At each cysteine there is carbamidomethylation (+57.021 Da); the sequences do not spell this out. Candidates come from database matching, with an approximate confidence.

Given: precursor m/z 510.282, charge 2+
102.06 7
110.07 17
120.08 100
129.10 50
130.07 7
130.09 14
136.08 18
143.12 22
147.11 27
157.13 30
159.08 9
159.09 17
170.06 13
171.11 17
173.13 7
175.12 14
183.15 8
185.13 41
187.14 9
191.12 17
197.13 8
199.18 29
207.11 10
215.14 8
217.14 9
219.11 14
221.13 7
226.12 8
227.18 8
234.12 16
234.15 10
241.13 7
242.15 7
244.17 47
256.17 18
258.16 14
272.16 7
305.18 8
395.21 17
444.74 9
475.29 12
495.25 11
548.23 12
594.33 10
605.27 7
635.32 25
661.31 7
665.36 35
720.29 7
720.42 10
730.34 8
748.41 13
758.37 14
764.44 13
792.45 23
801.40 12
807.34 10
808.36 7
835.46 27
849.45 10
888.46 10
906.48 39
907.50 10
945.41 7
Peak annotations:
mz,ion
129.10,y1-H2O
130.09,y1-NH3
143.12,a2
147.11,y1
171.11,b2
234.15,y2
242.15,internal GIA
244.17,a3
272.16,b3
305.18,y3
444.74,y9-H2O++
475.29,y5
635.32,y6
748.41,y7
849.45,y8
888.46,y9-H2O
906.48,y9
Peptide call: IGTLCGIASK
How sure: high
Competing matches: -
Mods: only the fixed ones; Monoisotopic mass: 1018.5481 Da; Intensity explained: 31%; Cleavages seen: 8 of 9; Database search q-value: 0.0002; Precursor neutral mass: 1018.549 Da; Order not shown by the fragments: G6-I7

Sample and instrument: Peptides were produced with trypsin as the protease. Precursors were fragmented using HCD.